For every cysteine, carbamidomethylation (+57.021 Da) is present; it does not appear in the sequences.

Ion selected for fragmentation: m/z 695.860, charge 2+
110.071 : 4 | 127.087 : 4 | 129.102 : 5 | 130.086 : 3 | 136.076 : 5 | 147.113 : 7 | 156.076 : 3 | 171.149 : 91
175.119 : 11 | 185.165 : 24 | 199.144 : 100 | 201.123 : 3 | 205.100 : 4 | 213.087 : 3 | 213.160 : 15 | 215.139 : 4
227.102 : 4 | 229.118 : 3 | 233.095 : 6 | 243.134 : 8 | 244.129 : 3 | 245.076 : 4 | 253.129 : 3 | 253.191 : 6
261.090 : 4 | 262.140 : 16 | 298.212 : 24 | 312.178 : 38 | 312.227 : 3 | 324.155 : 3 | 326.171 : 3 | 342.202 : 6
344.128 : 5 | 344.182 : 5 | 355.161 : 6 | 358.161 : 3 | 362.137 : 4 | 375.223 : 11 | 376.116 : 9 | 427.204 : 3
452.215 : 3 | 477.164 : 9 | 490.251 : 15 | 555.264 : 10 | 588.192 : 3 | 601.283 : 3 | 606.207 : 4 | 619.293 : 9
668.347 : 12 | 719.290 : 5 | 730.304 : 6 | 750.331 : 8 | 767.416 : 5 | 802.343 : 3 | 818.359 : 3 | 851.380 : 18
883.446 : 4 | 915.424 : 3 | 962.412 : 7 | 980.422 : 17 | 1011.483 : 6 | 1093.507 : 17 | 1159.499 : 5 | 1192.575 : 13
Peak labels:
y1	147.113
y2	262.140
y3	375.223
y4	490.251
y5	619.293
y6	750.331
y7	851.380
y8	980.422
y9	1093.507
y10	1192.575
b2	199.144
b3	298.212
y1-H2O	129.102
y1-NH3	130.086
y2-H2O	244.129
y5-H2O	601.283
y8-H2O	962.412
a2	171.149
internal-VL-CO	185.165
internal-DI-CO	201.123
internal-TM-CO	205.100
internal-VL	213.160
internal-LE-CO	215.139
internal-DI	229.118
internal-TM	233.095
internal-LE	243.134
internal-ED	245.076
internal-ME	261.090
internal-VVL	312.227
internal-LET-H2O	326.171
internal-VLE	342.202
internal-ETM-H2O	344.128
internal-LET	344.182
internal-EDI	358.161
internal-ETM	362.137
internal-MED	376.116
internal-TMED	477.164
Best match: VVVLETMEDIDK (confident)
Modified residues: none
Chemical formula: C60H103N13O22S
Theoretical neutral mass: 1389.7061 Da
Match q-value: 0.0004
Observed mass: 1389.705 Da
Termini: one end was not made by the enzyme

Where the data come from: The study's record names Spodoptera frugiperda and Trichoplusia ni. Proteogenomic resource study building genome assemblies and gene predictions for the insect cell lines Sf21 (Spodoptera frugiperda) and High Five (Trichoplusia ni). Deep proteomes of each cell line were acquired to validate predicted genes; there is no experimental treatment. Digestion was done with trypsin. These are deconvoluted peaks, so an ion of higher charge, the precursor included, can appear at its 1+ m/z.